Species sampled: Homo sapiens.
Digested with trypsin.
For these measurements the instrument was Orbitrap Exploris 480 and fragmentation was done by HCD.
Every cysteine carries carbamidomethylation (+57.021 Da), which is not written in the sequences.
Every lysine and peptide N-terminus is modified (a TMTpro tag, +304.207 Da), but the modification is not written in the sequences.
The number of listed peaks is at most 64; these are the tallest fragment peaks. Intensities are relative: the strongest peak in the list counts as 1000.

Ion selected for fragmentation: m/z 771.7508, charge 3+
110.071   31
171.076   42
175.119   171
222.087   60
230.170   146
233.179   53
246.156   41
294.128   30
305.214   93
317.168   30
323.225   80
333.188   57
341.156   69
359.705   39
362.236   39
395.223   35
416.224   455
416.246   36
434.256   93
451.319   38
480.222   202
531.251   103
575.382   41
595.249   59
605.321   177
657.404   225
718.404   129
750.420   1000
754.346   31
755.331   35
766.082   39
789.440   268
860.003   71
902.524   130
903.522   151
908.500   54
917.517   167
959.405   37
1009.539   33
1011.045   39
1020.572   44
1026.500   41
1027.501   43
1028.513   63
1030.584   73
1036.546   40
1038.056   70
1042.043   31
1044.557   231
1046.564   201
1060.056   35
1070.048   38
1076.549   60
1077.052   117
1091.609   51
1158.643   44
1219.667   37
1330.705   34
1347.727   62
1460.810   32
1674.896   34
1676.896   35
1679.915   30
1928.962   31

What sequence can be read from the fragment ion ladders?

Converting the precursor at m/z 771.7508 (3+) to neutral mass gives 2312.231 Da.

y ions read from the C-terminal end; the starting point is water plus a proton (19.018):
y1 175.119: +156.101 = R
y2 246.156: +71.037 = A
y3 333.188: +87.032 = S
y4 480.222: +147.034 = M(+15.99)
y5 595.249: +115.027 = possibly D
MH+ exceeds the last y ion by 1717.99, corresponding to residues not identified by this step

We read the b series from the N-terminus, starting from a proton (1.007):
b1 434.256: +433.249 = E with the terminal +304.21
b3 605.321: +171.065 = a mass that would fit G + N
b4 718.404: +113.083 = L/I
b5 789.440: +71.036 = A
b6 902.524: +113.084 = L/I
b7 1030.584: +128.060 = Q
b8 1158.643: +128.059 = Q

Across the two ladders, b 1158.643 to the complement of y 595.249: 560.35 = a mass that would fit K(+304.21) + Q

Putting the steps together: E<gap 171.065>LALQQ<gap 560.35><gap 115.027>M(+15.99)SAR. This is not a full sequence. Mass does not tell L from I, so L stands for either.

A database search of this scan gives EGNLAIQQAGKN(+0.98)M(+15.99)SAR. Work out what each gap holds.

The gap of 171.065 is GN, calculated 171.064.
The gap of 560.35 is AGK(+304.21), calculated 560.361.
The gap of 115.027 is N(+0.98), calculated 115.027.
The whole peptide comes to 2312.240 Da, against 2312.231 measured.

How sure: very high
Peaks accounted for:
* 175.119 = y1
* 246.156 = y2
* 305.214 = cleaved tag
* 333.188 = y3
* 416.224 = y4-CH4SO
* 434.256 = b1
* 480.222 = y4
* 531.251 = y5-CH4SO
* 595.249 = y5
* 605.321 = b3
* 718.404 = b4
* 750.420 = precursor-CH4SO^3
* 766.082 = precursor-NH3^3
* 789.440 = b5
* 860.003 = b11^2
* 902.524 = b6
* 917.517 = b12^2
* 1009.539 = y6-H2O
* 1020.572 = y7-CH4SO
* 1030.584 = b7
* 1091.609 = y8-CH4SO
* 1158.643 = b8
* 1219.667 = y9-CH4SO
* 1347.727 = y10-CH4SO
* 1460.810 = y11-CH4SO